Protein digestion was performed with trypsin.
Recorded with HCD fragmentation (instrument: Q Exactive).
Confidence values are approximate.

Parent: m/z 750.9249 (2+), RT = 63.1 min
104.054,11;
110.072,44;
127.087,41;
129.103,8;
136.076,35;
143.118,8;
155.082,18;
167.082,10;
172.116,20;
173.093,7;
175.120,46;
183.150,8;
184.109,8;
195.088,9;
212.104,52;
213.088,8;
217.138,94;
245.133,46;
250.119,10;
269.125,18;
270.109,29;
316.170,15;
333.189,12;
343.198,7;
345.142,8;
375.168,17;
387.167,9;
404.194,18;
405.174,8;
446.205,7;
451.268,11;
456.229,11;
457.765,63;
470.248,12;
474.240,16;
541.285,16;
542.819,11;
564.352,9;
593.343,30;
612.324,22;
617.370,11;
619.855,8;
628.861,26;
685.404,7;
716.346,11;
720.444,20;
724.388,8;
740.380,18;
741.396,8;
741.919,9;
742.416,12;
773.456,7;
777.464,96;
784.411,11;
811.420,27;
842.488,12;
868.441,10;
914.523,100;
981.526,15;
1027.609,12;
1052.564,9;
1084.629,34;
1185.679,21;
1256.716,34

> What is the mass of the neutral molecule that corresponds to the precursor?
Multiplying (m/z − 1.00728) by 2 gives a neutral mass of 1499.835 Da.

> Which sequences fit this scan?
MIATGIHGGVIYIR 99%

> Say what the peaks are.
914.523 [y8], 777.464 [y7], 217.138 [a2], 457.765 [y8(2+)], 245.133 [b2], 175.120 [y1], 110.072 [Imm-H], 136.076 [Imm-Y], 1084.629 [y10], 1256.716 [y12], 593.343 [y11(2+)], 628.861 [y12(2+)], 1185.679 [y11], 720.444 [y6], 155.082 [int. AT-18], 474.240 [b5], 316.170 [b3], 742.416 [p-17(2+)], 1027.609 [y9], 451.268 [y3], 542.819 [y10(2+)], 104.054 [Imm-M], 456.229 [b5-18], 741.919 [p-18(2+)], 195.088 [int. HG], 564.352 [y4], 724.388 [b7], 619.855 [y12-18(2+)], 173.093 [int. AT], 343.198 [int. IATG], 685.404 [y13(2+)]

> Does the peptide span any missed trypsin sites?
None.